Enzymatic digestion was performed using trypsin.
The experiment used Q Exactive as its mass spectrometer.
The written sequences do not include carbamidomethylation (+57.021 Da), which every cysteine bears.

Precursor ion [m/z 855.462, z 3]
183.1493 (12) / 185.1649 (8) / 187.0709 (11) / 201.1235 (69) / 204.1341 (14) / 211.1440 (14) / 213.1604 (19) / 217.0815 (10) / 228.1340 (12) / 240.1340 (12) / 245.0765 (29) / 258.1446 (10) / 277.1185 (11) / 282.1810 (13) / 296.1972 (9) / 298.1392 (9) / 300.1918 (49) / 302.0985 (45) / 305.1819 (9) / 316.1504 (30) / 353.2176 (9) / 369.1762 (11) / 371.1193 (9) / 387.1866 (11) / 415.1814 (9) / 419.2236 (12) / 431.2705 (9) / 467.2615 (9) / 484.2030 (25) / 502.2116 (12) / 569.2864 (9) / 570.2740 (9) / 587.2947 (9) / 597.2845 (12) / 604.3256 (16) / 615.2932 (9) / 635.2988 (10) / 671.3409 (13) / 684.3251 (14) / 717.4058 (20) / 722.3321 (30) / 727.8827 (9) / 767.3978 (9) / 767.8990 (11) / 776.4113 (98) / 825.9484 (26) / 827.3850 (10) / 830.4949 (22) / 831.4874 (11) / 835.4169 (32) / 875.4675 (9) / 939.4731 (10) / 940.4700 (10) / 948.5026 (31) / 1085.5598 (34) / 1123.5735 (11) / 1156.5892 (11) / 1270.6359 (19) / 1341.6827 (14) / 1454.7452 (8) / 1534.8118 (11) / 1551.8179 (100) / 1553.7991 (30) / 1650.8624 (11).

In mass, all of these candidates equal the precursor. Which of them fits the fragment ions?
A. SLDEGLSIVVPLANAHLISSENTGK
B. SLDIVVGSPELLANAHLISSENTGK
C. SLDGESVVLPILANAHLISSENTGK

(A)
The number of matched b and y ions is 23 for A, 16 for B and 17 for C.

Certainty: 0.90
Identified fragments: 204.1341 is y2; 305.1819 is y3; 419.2236 is y4; 635.2988 is y6; 722.3321 is y7; 835.4169 is y8; 948.5026 is y9; 1085.5598 is y10; 1156.5892 is y11; 1270.6359 is y12; 1341.6827 is y13; 671.3409 is y13^2; 1454.7452 is y14; 727.8827 is y14^2; 1551.8179 is y15; 776.4113 is y15^2; 1650.8624 is y16; 825.9484 is y16^2; 875.4675 is y17^2; 201.1235 is b2; 316.1504 is b3; 502.2116 is b5; 615.2932 is b6; 767.3978 is y15-18^2; 767.8990 is y15-17^2; 298.1392 is b3-18; 484.2030 is b5-18; 597.2845 is b6-18; 684.3251 is b7-18; 183.1493 is PL-28 internal; 185.1649 is IV-28 internal; 187.0709 is EG internal; 211.1440 is PL internal; 213.1604 is IV internal; 217.0815 is SE internal; 240.1340 is GLS-18 internal; 245.0765 is DE internal; 258.1446 is GLS internal; 282.1810 is PLA internal; 296.1972 is VVP internal; 300.1918 is SIV internal; 302.0985 is DEG internal; 387.1866 is EGLS internal; 415.1814 is LDEG internal; 467.2615 is PLANA internal